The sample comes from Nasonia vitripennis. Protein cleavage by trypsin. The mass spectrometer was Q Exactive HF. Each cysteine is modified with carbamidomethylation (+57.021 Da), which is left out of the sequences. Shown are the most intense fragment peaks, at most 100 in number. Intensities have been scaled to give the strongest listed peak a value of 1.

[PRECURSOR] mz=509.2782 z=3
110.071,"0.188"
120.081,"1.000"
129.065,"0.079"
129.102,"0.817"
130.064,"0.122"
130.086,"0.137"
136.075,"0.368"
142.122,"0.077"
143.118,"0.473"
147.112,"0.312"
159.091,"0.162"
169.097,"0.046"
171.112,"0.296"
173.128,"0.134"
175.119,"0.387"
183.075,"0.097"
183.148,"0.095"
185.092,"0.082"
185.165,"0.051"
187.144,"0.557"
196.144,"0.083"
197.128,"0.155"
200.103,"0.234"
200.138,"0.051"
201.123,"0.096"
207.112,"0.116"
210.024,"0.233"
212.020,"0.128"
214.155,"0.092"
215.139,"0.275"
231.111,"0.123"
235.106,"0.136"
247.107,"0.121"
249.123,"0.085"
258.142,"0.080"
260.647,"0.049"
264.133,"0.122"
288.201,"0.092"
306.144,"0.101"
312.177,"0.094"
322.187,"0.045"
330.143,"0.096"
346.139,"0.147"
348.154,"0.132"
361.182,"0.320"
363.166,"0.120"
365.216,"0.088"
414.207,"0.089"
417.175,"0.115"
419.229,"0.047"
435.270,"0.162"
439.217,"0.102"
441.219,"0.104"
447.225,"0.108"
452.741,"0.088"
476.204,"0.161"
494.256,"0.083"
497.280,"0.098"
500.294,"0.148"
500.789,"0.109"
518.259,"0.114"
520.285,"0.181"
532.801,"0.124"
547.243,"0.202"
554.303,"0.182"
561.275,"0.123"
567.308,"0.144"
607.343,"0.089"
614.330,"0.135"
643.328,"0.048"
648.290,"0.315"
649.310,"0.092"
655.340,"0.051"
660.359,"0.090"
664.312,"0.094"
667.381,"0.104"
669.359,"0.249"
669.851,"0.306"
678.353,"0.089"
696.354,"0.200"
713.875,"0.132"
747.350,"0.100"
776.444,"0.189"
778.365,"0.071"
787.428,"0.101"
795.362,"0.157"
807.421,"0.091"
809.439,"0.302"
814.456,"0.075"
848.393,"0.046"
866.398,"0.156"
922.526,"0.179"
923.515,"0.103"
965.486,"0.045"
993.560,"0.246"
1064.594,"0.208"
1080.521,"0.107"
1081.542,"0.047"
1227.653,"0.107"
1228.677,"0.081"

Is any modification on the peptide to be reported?
None.

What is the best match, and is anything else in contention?
VAQYAALLEKYEK, probability 0.99

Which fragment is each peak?
129.10 = y1-18 | 130.09 = y1-17 | 136.08 = imm Y | 143.12 = a2 | 147.11 = y1 | 171.11 = b2 | 258.14 = y2-18 | 306.14 = internal YAA | 363.17 = internal AQY | 419.23 = internal YAAL | 439.22 = y3 | 497.28 = y8^2 | 532.80 = y9^2 | 567.31 = y4 | 614.33 = y10^2 | 669.36 = y11-18^2 | 669.85 = y11-17^2 | 678.35 = y11^2 | 696.35 = y5 | 713.88 = y12^2 | 809.44 = y6 | 922.53 = y7 | 993.56 = y8 | 1064.59 = y9 | 1227.65 = y10
Apparently also in the isolation window: ITPSYVAFTADGER [z=3] - 175.12 = y1 | 215.14 = b2 | 361.18 = y3 | 476.20 = y4 | 547.24 = y5 | 648.29 = y6 | 795.36 = y7 | 866.40 = y8